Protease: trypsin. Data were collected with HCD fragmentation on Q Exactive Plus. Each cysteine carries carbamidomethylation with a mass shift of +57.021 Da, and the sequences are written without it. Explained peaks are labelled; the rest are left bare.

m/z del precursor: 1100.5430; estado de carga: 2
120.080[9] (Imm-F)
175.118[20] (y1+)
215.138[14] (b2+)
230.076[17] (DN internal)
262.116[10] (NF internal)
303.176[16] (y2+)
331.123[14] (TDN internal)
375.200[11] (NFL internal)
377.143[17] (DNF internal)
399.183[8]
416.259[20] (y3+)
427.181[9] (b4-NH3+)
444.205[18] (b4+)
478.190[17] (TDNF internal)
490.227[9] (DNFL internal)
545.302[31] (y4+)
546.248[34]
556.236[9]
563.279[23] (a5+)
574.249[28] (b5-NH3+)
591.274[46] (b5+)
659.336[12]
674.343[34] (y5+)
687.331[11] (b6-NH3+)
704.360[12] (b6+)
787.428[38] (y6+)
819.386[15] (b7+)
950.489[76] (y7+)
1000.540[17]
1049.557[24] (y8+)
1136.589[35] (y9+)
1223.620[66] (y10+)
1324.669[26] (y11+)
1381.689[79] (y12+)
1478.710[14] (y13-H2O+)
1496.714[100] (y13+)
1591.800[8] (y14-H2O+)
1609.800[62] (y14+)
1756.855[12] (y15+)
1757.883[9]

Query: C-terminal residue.
Arginine, i.e. R.

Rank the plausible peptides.
LTDNFLDGTSSVYLEELQR
Estimated confidence: 0.99

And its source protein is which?
2-oxoglutarate dehydrogenase, mitochondrial (AXG93_4188s1010, A0A176WDE6), residues 81 to 99.